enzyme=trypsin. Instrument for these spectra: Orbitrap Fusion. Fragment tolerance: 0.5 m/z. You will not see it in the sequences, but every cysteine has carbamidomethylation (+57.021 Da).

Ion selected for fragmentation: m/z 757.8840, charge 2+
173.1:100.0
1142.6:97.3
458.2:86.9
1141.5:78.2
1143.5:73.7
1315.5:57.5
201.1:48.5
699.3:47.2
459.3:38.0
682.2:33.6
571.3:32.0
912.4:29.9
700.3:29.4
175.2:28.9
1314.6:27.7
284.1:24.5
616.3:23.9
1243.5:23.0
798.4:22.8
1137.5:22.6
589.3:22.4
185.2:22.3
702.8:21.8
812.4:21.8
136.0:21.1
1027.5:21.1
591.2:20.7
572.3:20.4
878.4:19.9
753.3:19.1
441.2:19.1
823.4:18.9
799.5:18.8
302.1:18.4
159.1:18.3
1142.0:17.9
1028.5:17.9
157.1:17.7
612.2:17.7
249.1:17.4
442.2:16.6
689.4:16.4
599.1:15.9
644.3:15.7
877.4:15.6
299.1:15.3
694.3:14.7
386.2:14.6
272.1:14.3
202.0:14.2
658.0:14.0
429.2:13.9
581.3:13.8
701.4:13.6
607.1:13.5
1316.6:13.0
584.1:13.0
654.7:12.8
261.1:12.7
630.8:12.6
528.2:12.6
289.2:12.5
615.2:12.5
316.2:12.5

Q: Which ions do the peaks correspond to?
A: 157.1 (y1-H2O+); 159.1 (imm W); 173.1 (a2+); 175.2 (y1+); 201.1 (b2+); 272.1 (b3+); 441.2 (y3-NH3+); 458.2 (y3+); 571.3 (y4+); 658.0 (y11++); 699.3 (y5+); 798.4 (y6+ or b8-H2O+); 912.4 (y7+); 1027.5 (y8+); 1137.5 (b11-NH3+); 1142.6 (y9+); 1143.5 (y9+ 13C); 1243.5 (y10+); 1314.6 (y11+)

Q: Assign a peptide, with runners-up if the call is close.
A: TVATDDNVQIPWR
P(correct): 0.99
Alternative assignments: n/a

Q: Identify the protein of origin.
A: Photosystem antenna protein-like (Tery_2484, Q111Y2), residues 2 to 14.